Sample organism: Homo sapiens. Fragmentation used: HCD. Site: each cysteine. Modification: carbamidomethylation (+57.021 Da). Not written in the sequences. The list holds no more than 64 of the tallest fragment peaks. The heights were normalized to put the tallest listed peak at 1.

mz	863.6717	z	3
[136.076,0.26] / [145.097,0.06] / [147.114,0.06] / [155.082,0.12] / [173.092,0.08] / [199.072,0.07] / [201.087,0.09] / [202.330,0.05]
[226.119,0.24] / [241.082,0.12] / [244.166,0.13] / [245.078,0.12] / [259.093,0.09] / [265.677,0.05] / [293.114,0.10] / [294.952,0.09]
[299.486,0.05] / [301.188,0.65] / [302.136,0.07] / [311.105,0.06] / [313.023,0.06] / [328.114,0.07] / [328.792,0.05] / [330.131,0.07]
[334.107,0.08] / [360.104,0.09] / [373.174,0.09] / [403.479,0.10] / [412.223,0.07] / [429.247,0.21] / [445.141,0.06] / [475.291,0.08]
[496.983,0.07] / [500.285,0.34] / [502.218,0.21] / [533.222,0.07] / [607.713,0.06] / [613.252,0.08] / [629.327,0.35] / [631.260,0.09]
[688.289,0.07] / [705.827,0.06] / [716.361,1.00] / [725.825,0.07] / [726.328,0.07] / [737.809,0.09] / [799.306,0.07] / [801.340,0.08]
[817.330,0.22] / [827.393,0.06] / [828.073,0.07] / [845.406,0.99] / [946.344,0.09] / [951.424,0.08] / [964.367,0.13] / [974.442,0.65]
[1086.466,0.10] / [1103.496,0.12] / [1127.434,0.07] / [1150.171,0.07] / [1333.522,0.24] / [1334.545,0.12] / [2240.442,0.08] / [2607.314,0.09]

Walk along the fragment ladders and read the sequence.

The precursor has m/z 863.6717 and charge 3+, which gives a neutral mass of 2587.993 Da.

The y ladder begins at 19.018 (water plus a proton) and is read from the C-terminus:
y1 147.114: +128.096 = K
y2 244.166: +97.052 = P
y3 301.188: +57.022 = G
y4 429.247: +128.059 = Q
y5 500.285: +71.038 = A
y6 629.327: +129.042 = E
y7 716.361: +87.034 = S
y8 845.406: +129.045 = E
y9 974.442: +129.036 = E
y10 1103.496: +129.054 = E
From the last y ion to the whole peptide (MH+): 1485.50 = an unresolved gap

b-ion ladder, read starting at the N-terminus, from a single proton (1.007):
b2 173.092: +172.085 = a gap that could be A + T
b4 373.174: +200.082 = a gap that could be A + E
b5 502.218: +129.044 = E
b6 631.260: +129.042 = E
b7 688.289: +57.029 = G
b8 817.330: +129.041 = E
b9 964.367: +147.037 = M(+15.99)
b10 1127.434: +163.067 = Y

From b 1127.434, y 1103.496 and the neutral mass: 359.08 = an unresolved gap

Sequence with mass gaps: [172.085][200.082]EEGEM(ox)Y[359.08]EEESEAQGPK.

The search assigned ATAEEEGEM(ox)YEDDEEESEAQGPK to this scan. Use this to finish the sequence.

172.085 Da is AT, whose residues add up to 172.085.
200.082 Da is AE, whose residues add up to 200.080.
359.08 Da is EDD, whose residues add up to 359.096.
The peptide's calculated mass is 2587.987 Da.

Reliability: very high
Annotated peaks: y1 (147.11); y2 (244.17); y3 (301.19); y4 (429.25); y5 (500.29); y6 (629.33); y7 (716.36); y8 (845.41); y9 (974.44); y10 (1103.50); y12 (1333.52); b2 (173.09); b4 (373.17); b5 (502.22); b6 (631.26); b7 (688.29); b8 (817.33); b9 (964.37); b10 (1127.43); y4-NH3 (412.22); y8-H2O (827.39); y10-NH3 (1086.47); b2-H2O (155.08); b3-H2O (226.12); b6-H2O (613.25); b8-H2O (799.31); b9-H2O (946.34); a2 (145.10); AE internal (201.09); EE-H2O internal (241.08); ED internal (245.08); EE internal (259.09); YE internal (293.11); TAE internal (302.14); AEE internal (330.13); GEM(ox) internal (334.11); EDD internal (360.10); immonium Y (136.08)